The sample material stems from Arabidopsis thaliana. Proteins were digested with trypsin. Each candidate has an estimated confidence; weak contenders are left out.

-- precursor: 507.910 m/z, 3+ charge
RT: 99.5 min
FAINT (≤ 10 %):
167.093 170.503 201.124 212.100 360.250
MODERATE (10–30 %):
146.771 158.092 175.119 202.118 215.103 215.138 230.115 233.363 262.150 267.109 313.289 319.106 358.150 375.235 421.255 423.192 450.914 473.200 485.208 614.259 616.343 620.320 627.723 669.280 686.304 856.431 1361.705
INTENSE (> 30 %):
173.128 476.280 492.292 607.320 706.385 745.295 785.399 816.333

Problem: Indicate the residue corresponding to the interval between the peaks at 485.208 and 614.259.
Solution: Subtraction gives 129.051, which matches the residue mass of glutamate (E) (129.043).

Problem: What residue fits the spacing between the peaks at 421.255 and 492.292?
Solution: The residue mass of alanine (A) is 71.037, which matches the gap of 71.037.

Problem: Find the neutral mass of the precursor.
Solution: Neutral mass = 3 × (m/z − 1.00728) = 1520.708 Da.

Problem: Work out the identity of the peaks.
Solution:
175.119  y(1)+
421.255  y(3)+
492.292  y(4)+
607.320  y(5)+
706.385  y(6)+
267.109  b(2)+
485.208  b(4)+
614.259  b(5)+
745.295  b(6)+
816.333  b(7)+
158.092  y(1)-NH3+
215.103  VD internal

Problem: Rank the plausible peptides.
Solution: EHFAEMAVDAVFR
Match probability: 99%
Alternatives: n/a

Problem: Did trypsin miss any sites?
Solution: It has none.

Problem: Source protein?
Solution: T-complex protein 1 subunit beta (CCT2, Q940P8), residues 172 to 184.

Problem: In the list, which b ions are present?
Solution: b2, b4, b5, b6 and b7.